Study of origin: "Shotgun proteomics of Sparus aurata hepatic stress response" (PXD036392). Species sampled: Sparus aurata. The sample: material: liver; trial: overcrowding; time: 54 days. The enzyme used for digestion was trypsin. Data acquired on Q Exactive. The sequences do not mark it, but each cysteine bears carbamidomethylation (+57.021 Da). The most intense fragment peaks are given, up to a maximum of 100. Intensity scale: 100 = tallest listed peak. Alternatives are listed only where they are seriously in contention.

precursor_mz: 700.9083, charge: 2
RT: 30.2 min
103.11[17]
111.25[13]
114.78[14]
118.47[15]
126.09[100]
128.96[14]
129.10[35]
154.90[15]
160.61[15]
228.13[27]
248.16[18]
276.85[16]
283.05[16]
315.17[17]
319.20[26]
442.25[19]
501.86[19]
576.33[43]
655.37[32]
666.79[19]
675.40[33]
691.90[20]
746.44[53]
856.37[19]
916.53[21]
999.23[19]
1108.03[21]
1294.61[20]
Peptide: DVAKALGNLISATK, probability 90%
Error: -1.0 ppm
Matched intensity: 29%
Backbone bonds with an ion: 4 of 13
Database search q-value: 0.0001
Protein match: Talin 1 (TLN1, A0A671YKR0)
Organism: Sparus aurata
Observed mass: 1399.802 Da
Stretches of unproven order: D1-A5, L6-G7, N8-S11, T13-K14
Ions assigned: y1-H2O = 129.10, y2 = 248.16, y3 = 319.20, b7 = 655.37, prec-H2O++ = 691.90, y7 = 746.44, y9 = 916.53